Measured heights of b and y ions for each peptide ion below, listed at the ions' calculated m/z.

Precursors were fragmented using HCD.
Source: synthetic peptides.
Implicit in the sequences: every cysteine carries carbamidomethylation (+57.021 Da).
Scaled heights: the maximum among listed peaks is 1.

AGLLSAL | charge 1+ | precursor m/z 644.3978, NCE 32
<pre>
132.1019,0.03 y1+
203.1390,0.13 y2+
242.1499,1.00 b3+
290.1711,0.09 y3+
355.2340,0.13 b4+
403.2551,0.05 y4+
442.2660,0.12 b5+
513.3031,0.11 b6+
</pre>

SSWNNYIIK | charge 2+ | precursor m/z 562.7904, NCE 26
<pre>
147.1128,0.40 y1+
175.0713,0.33 b2+
260.1969,0.33 y2+
361.1506,0.04 b3+
373.2809,0.13 y3+
475.1936,0.03 b4+
475.7584,0.69 y7++
519.2744,0.15 y8++
536.3442,0.14 y4+
589.2365,0.02 b5+
650.3872,0.30 y5+
752.2998,0.04 b6+
764.4301,1.00 y6+
865.3839,0.03 b7+
950.5094,0.80 y7+
978.4680,0.02 b8+
1037.5415,0.04 y8+
</pre>

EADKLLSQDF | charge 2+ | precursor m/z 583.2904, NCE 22
<pre>
166.0863,0.75 y1+
201.0870,0.10 b2+
281.1132,1.00 y2+
316.1139,0.02 b3+
409.1718,0.20 y3+
443.2375,0.01 b8++
444.2089,0.15 b4+
496.2038,0.90 y4+
500.7509,0.20 b9++
557.2930,0.19 b5+
609.2878,0.15 y5+
670.3770,0.59 b6+
722.3719,0.09 y6+
757.4091,0.10 b7+
885.4677,0.23 b8+
965.4938,0.19 y8+
1000.4946,0.27 b9+
1036.5310,0.01 y9+
</pre>

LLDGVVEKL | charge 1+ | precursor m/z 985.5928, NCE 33
<pre>
227.1754,0.39 b2+
260.1969,0.96 y2+
342.2024,0.37 b3+
389.2395,0.51 y3+
399.2238,0.63 b4+
488.3079,0.74 y4+
498.2922,1.00 b5+
597.3607,0.39 b6+
644.3978,0.32 y6+
759.4247,0.22 y7+
872.5088,0.23 y8+
</pre>

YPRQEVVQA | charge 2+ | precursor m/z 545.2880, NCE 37
<pre>
218.1135,0.16 y2+
273.1452,0.01 b4++
317.1819,0.02 y3+
337.6665,0.21 b5++
387.2007,0.09 b6++
417.2245,0.06 b3+
545.2831,0.05 b4+
673.3515,0.01 y6+
674.3256,1.00 b5+
773.3940,0.88 b6+
829.4526,0.02 y7+
872.4625,0.45 b7+
926.5054,0.03 y8+
1000.5211,0.02 b8+
</pre>

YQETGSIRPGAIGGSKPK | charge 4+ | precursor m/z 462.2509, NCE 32
<pre>
147.1128,0.11 y1+
230.1499,0.02 y4++
244.1656,0.31 y2+
258.6606,0.11 y5++
287.1714,0.26 y6++
292.1292,0.42 b2+
343.7134,0.07 y7++
372.2605,0.03 y3+
421.1718,0.07 b3+
456.2691,0.02 y10++
459.2926,0.07 y4+
468.2327,0.02 b8++
475.9439,0.02 y15+++
516.3140,0.19 y5+
522.2195,0.01 b4+
534.3196,0.13 y11++
545.2698,0.06 b10++
567.2969,0.02 b17+++
573.3355,1.00 y6+
580.7884,0.19 b11++
590.8617,0.13 y12++
634.3777,0.13 y13++
662.8884,0.46 y14++
686.4196,0.04 y7+
713.4122,0.16 y15++
777.9335,0.01 y16++
911.5309,0.03 y10+
935.4581,0.02 b8+
1160.5695,0.02 b11+
</pre>